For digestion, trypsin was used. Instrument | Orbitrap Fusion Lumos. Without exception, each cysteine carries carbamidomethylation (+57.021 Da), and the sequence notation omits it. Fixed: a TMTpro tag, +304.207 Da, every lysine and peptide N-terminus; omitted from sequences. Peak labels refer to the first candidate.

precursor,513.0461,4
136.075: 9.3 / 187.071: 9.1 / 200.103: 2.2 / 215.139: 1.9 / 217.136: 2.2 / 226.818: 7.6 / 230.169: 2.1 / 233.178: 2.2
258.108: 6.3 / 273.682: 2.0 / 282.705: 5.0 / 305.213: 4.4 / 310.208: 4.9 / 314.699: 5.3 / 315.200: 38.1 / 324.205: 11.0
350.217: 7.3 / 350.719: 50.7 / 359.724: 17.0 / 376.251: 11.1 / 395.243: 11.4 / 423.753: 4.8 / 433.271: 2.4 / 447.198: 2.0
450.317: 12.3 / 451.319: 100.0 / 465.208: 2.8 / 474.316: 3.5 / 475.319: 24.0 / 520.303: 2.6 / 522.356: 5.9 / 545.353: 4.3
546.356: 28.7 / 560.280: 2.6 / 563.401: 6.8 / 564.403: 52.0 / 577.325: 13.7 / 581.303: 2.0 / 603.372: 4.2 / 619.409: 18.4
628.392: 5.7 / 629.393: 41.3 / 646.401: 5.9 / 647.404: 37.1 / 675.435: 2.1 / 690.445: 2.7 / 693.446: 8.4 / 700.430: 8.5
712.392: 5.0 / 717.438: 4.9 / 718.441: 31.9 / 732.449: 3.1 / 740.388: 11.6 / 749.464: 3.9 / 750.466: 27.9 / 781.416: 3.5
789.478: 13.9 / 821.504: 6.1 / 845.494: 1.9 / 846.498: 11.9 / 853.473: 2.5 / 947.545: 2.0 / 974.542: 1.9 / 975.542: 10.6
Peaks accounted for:
| m/z | ion |
|---|---|
| 451.319 | y_1 |
| 522.356 | y_2 |
| 619.409 | y_3 |
| 310.208 | y_3++ |
| 324.205 | y_6+++ |
| 433.271 | b_2 |
| 520.303 | b_3 |
| 577.325 | b_4 |
| 740.388 | b_5 |
| 853.473 | b_6 |
| 712.392 | a_5 |
| 465.208 | int. PEHT |
| 136.075 | immonium Y |
| 305.213 | cleaved tag |
Match: GASGYLPEHTLPAK, very high, 99%
Precursor mass error: +0.1 ppm
Explained intensity: 26%
Backbone bonds with an ion: 9 of 13
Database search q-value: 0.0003
Residues whose order the peaks leave open: G1-A2, P7-E8, H9-L11
Looks chimeric with: AVATAAGELK (3+), giving b_2 475.319, b_3 546.356, y_2 564.403, b_4 647.404, y_3 693.446, b_5 718.441, y_4 750.466, b_6 789.478, y_5 821.504, b_7 846.498, b_8 975.542